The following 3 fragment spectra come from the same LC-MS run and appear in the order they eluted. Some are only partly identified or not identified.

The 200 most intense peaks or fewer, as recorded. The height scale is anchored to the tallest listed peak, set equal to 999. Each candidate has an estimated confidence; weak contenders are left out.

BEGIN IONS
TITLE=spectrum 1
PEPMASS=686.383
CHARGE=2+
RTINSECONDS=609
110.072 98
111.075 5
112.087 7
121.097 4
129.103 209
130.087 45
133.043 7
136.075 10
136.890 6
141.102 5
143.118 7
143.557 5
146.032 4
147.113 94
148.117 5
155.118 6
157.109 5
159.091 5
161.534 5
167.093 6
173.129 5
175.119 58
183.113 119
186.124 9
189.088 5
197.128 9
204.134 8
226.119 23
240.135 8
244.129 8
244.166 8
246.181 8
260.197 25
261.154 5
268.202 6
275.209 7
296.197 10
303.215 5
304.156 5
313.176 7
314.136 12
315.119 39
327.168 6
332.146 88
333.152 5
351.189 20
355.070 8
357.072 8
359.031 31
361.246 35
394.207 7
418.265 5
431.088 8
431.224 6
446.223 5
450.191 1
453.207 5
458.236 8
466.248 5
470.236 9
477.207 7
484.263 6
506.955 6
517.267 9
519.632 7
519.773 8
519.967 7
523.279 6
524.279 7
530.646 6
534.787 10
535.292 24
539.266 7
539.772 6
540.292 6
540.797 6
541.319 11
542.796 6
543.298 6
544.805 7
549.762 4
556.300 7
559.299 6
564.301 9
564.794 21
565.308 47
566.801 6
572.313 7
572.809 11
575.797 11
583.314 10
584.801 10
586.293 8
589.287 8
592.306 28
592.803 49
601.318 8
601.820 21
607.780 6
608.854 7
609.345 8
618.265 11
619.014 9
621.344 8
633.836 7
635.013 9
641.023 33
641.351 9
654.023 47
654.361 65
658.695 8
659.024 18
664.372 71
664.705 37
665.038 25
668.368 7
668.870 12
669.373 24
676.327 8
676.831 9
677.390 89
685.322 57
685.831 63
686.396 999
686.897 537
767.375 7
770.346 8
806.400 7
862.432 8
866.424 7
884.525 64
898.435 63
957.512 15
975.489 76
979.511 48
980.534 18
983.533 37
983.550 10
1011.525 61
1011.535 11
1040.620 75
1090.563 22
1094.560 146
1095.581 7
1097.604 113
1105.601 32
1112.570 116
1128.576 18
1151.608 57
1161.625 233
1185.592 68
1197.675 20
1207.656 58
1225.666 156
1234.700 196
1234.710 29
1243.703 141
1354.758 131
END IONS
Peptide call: HH[+57.0215]RPGQQITLK
Chance of being right: 70%
Runners-up: none close
Neutral mass: 1370.751 Da
Peak annotations: y1 at 147.113, y2 at 260.197, y3 at 361.246, y8 at 884.525, y9 at 1040.620, y10 at 1234.700, b2 at 332.146, b7 at 898.435, b8 at 1011.525, b9 at 1112.570, b10 at 1225.666, y1-18 at 129.103, y1-17 at 130.087, y10-18^2+ at 608.854, y10-17^2+ at 609.345, b2-18 at 314.136, b3-18 at 470.236, b9-18 at 1094.560, b10-18 at 1207.656, a2 at 304.156, a8 at 983.533, PGQQI internal at 524.279, Imm-H at 110.072, Imm-R-17 at 112.087, Imm-H M+1 at 111.075, y1 M+1 at 148.117, b2 M+1 at 333.152

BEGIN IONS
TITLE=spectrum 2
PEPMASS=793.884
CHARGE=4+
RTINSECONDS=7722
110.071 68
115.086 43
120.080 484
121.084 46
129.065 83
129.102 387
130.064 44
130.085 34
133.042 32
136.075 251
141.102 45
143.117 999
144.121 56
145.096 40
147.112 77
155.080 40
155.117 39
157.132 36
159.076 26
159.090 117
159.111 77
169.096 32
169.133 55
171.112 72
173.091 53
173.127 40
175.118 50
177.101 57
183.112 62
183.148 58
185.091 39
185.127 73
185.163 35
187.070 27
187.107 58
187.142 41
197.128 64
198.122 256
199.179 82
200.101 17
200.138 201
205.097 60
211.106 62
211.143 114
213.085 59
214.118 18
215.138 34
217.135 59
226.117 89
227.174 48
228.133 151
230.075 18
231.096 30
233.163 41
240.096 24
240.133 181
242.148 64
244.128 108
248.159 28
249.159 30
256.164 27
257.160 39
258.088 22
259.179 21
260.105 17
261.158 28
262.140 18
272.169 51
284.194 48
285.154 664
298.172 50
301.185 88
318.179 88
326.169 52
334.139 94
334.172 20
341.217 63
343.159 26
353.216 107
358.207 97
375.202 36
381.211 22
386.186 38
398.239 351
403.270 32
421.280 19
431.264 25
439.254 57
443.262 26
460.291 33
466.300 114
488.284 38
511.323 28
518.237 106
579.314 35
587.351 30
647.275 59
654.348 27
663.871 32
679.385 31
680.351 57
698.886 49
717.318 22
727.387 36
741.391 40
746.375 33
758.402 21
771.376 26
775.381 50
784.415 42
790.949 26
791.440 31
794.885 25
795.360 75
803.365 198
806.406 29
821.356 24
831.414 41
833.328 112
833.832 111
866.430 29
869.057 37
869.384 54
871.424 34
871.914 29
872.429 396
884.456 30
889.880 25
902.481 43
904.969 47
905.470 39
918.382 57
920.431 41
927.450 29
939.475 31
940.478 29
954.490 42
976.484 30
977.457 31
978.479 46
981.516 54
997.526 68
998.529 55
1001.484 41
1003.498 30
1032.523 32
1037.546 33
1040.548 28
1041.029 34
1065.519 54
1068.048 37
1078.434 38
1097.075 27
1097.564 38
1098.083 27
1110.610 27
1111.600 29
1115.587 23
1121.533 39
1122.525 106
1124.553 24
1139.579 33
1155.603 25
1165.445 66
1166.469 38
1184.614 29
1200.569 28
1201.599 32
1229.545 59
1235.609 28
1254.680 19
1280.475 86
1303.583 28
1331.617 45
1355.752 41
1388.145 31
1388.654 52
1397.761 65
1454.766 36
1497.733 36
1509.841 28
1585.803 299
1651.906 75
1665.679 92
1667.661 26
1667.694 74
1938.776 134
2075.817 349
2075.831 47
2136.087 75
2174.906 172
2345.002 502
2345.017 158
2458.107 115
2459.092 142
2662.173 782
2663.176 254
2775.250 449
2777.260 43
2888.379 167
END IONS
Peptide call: [+57.0215]-INLLGFLGLVHC[+57.0215]LPC[+57.0215]KDSC[+57.0215]DGVEC[+57.0215]GPGK
Chance of being right: 80%
Runners-up: none close
Neutral mass: 3171.507 Da
Peak annotations: y1 at 147.112, y3 at 301.185, y4 at 358.207, y5 at 518.237, y6 at 647.275, y8 at 803.365, y9 at 918.382, y10 at 1078.434, y11 at 1165.445, y12 at 1280.475, y15 at 1665.679, y15^2+ at 833.328, y16^2+ at 889.880, y17 at 1938.776, y18 at 2075.831, y19 at 2174.906, y21 at 2345.017, y22 at 2458.107, y22^2+ at 1229.545, y23^3+ at 869.057, y24 at 2662.173, y24^2+ at 1331.617, y25 at 2775.250, y25^2+ at 1388.145, y26 at 2888.379, y27^3+ at 1001.484, b1 at 171.112, b2 at 285.154, b3 at 398.239, b4 at 511.323, y1-18 at 129.102, y1-17 at 130.085, y2-17 at 187.107, b3-17 at 381.211, a1 at 143.117, a2 at 257.160, GP internal at 155.080, GF-28 internal at 177.101, LP-28 internal at 183.148, LL-28 internal at 199.179, NL-28 internal at 200.138, GF internal at 205.097, LP internal at 211.143, LL internal at 227.174, NL internal at 228.133, FL-28 internal at 233.163, KD internal at 244.128, PC[+57.0215] internal at 258.088, FL internal at 261.158, LLG internal at 284.194, LGF internal at 318.179, NLL internal at 341.217, GFLG internal at 375.202, PC[+57.0215]K internal at 386.186, LLGF internal at 431.264, Imm-H at 110.071, Imm-F at 120.080, Imm-C(cam) at 133.042, Imm-F M+1 at 121.084, a1 M+1 at 144.121, y15^2+ M+1 at 833.832, y23^3+ M+1 at 869.384, y25^2+ M+1 at 1388.654, y22 M+1 at 2459.092, y24 M+1 at 2663.176

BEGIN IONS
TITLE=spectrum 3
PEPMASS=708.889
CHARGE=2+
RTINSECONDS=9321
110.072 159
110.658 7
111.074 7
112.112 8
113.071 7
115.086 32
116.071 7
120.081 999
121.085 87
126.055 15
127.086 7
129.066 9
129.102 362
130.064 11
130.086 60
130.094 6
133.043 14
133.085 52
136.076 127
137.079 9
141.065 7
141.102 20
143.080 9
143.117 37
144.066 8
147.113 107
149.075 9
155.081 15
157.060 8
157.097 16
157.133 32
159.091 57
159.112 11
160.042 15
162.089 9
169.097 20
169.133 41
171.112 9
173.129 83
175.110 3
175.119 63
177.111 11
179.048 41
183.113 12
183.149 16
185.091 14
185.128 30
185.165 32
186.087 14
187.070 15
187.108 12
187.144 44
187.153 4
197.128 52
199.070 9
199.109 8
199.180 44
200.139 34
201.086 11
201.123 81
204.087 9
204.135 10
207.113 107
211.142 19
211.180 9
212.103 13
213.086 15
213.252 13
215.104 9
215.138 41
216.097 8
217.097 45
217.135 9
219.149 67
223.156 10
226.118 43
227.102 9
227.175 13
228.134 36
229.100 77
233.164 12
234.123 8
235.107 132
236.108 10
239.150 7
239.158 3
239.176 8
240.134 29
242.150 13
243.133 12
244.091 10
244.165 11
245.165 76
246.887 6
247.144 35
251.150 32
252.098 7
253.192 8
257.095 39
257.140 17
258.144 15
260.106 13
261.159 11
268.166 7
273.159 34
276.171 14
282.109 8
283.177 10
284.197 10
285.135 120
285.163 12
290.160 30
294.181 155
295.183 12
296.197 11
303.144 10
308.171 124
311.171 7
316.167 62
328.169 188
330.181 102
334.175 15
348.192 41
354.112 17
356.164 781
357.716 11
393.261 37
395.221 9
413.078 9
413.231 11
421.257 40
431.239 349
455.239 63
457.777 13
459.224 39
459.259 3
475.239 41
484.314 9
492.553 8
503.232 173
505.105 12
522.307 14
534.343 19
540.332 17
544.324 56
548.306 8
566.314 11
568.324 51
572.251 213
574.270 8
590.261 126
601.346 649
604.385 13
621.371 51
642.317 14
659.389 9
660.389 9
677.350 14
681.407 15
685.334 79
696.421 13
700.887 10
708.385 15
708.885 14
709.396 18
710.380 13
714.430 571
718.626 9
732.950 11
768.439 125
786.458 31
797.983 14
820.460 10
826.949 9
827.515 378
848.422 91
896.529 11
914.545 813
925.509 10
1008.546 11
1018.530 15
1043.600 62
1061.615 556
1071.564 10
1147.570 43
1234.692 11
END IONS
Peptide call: C[+39.9949]LVFSLIGLHFK
Chance of being right: 70%
Runners-up: none close
Neutral mass: 1415.763 Da
Peak annotations: y1 at 147.113, y2 at 294.181, y3 at 431.239, y4 at 544.324, y5 at 601.346, y6 at 714.430, y6^2+ at 357.716, y7 at 827.515, y8 at 914.545, y8^2+ at 457.777, y9 at 1061.615, b2 at 257.095, b3 at 356.164, b4 at 503.232, b5 at 590.261, y1-18 at 129.102, y1-17 at 130.086, y2-18 at 276.171, y3-18 at 413.231, y8-18 at 896.529, y9-18 at 1043.600, y9-18^2+ at 522.307, b5-18 at 572.251, b6-18 at 685.334, a2 at 229.100, a3 at 328.169, a4 at 475.239, precursor^2+ at 708.885, IG-28 internal at 143.117, IG internal at 171.112, SL-28 internal at 173.129, SL-18 internal at 183.113, LI-28 internal at 199.180, SL internal at 201.123, FS-28 internal at 207.113, FS-18 internal at 217.097, VF-28 internal at 219.149, LH-28 internal at 223.156, LI internal at 227.175, FS internal at 235.107, VF internal at 247.144, LH internal at 251.150, HF-28 internal at 257.140, LIG internal at 284.197, HF internal at 285.135, GLH internal at 308.171, VFS-18 internal at 316.167, FSL-18 internal at 330.181, VFS internal at 334.175, FSL internal at 348.192, IGLH internal at 421.257, GLHF internal at 455.239, Imm-H at 110.072, Imm-F at 120.081, Imm-H M+1 at 111.074, Imm-F M+1 at 121.085, FS internal M+1 at 236.108, y2 M+1 at 295.183

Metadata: Species of origin: Homo sapiens. Recorded for this sample: strain: LN308 glioblastoma cell line; material: conditioned medium (secretome); medium: serum-free DMEM; extract: ethanol-precipitated proteins, tryptic digest. The digest was prepared with trypsin. MS instrument: Q Exactive.